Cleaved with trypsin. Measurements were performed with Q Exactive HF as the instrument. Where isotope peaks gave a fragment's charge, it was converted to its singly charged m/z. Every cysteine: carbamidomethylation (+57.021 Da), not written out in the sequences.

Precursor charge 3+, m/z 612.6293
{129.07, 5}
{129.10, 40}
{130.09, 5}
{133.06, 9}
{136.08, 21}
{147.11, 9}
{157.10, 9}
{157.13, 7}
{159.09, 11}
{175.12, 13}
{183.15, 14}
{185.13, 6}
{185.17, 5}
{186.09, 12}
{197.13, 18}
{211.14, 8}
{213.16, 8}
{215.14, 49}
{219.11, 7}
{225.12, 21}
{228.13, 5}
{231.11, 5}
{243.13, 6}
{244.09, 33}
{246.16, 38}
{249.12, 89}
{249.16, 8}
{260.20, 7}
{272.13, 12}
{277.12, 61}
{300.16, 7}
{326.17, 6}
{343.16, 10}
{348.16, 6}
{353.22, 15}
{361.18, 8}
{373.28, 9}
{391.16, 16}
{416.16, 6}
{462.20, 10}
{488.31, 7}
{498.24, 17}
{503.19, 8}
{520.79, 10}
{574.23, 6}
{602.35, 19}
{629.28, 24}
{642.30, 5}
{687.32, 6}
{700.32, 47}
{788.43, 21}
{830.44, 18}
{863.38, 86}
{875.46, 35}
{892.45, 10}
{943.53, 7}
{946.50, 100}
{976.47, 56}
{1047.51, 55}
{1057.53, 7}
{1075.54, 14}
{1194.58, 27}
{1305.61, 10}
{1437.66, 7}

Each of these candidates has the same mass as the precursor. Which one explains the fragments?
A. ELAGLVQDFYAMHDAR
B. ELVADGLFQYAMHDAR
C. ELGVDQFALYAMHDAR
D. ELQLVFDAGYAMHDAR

Choice C, ELGVDQFALYAMHDAR. Matched b and y ion counts: 8 for A, 8 for B, 13 for C and 8 for D.

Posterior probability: 99%
Peak identities:
y1: 175.12
y2: 246.16
y3: 361.18
y4: 498.24
y5: 629.28
y6: 700.32
y7: 863.38
y8: 976.47
y9: 1047.51
y10: 1194.58
y12: 1437.66
b2: 243.13
b3: 300.16
y11-NH3: 1305.61
b2-H2O: 225.12
a2: 215.14
internal GVD: 272.13
internal VDQ: 343.16
internal DQF: 391.16
internal DQFA: 462.20
immonium Y: 136.08